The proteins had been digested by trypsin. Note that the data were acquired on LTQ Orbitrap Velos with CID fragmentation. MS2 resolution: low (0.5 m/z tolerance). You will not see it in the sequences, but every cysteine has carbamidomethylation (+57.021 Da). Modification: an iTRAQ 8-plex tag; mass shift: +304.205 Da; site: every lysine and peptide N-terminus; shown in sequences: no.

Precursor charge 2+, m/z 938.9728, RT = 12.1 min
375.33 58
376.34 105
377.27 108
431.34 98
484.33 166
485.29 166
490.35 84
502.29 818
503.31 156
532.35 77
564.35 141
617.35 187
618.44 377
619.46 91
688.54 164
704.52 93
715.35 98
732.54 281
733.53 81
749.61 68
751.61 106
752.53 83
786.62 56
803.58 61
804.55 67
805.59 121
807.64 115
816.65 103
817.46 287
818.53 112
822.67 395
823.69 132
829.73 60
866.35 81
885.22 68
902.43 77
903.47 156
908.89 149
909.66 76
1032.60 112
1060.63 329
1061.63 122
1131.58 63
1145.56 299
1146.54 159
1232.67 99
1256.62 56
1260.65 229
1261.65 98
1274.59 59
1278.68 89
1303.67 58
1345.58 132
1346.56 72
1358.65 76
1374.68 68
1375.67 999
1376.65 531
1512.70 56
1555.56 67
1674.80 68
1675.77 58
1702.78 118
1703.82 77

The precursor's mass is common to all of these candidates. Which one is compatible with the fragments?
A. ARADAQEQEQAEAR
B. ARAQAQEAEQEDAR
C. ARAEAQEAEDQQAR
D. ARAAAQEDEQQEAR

Option C. Number of matched b and y ions: 9 for A, 11 for B, 19 for C and 11 for D.

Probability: 99%
Assigned peaks: 1375.67 b10, 502.29 y4, 1376.65 b10 isotope, 1060.63 b7, 1145.56 y10, 817.46 y7, 732.54 b4, 1260.65 b9, 617.35 y5, 484.33 y4-H2O, 688.54 b10++, 1146.54 y10 isotope, 903.47 a6, 503.31 y4 isotope, 564.35 y10-H2O++, 1345.58 y12, 1061.63 b7 isotope, 1702.78 b13, 818.53 y7 isotope, 1032.60 a7, 751.61 y13++, 376.34 b1, 816.65 b12++, 1232.67 a9, 1261.65 b9 isotope, 715.35 b4-NH3, 704.52 a4, 733.53 b4 isotope, 532.35 b2, 1703.82 b13 isotope, 1358.65 b10-NH3, 1346.56 y12 isotope, 1674.80 a13, 1131.58 b8, 803.58 b5, 1274.59 y11, 786.62 b5-NH3, 1256.62 y11-H2O